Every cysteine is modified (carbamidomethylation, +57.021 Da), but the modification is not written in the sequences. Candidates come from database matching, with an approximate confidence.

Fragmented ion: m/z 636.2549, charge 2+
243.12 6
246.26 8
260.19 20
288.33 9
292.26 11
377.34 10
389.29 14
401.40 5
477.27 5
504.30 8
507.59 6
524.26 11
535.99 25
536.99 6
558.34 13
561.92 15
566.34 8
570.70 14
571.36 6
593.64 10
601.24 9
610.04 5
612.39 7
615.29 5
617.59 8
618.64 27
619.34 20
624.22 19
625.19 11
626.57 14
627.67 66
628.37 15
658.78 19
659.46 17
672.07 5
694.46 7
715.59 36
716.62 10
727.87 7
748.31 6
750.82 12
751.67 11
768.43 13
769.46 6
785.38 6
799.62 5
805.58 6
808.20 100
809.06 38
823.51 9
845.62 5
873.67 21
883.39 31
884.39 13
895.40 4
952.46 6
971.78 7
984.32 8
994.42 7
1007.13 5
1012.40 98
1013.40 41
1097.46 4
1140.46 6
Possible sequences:
- MQEDEDFMAR - 99%
Elemental formula: C51H78N14O20S2; Calculated monoisotopic mass: 1270.4958 Da; Backbone bonds with an ion: 8 of 9; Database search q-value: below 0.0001; Neutral mass: 1270.495 Da; Order not fixed by the main ion series: E5-D6
Explained peaks: 246.26 (y2+ +AR), 377.34 (y3+ +M), 524.26 (y4+ +F), 768.43 (y6+ +ED), 883.39 (y7+ +D), 1012.40 (y8+ +E), 1140.46 (y9+ +Q), 260.19 (b2+ +MQ), 389.29 (b3+ +E), 504.30 (b4+ +D), 748.31 (b6+ +ED), 895.40 (b7+ +F), 1097.46 (b9+ +MA), 994.42 (y8-H2O+), 561.92 (y9-H2O++), 243.12 (b2-NH3+), 615.29 (b5-H2O+), 627.67 (precursor-H2O++), 769.46 (y6+ iso1), 884.39 (y7+ iso1), 1013.40 (y8+ iso1)

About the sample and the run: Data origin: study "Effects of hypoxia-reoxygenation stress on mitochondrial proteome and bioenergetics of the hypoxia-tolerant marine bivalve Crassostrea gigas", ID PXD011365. The origin of the sample is Magallana gigas. Gill mitochondria isolated; total proteins separated by 1D PAGE and in-gel trypsin digested (LTQ Orbitrap Classic), or phosphoproteins enriched with Pro-Q Diamond, short 1D PAGE cleanup, in-gel digestion, StageTips; C18 nanoLC, data-dependent CID MS/MS on LTQ Orbitrap Velos. Peptides were produced with trypsin as the protease. Fragment masses are of low resolution, good to about 0.5 m/z.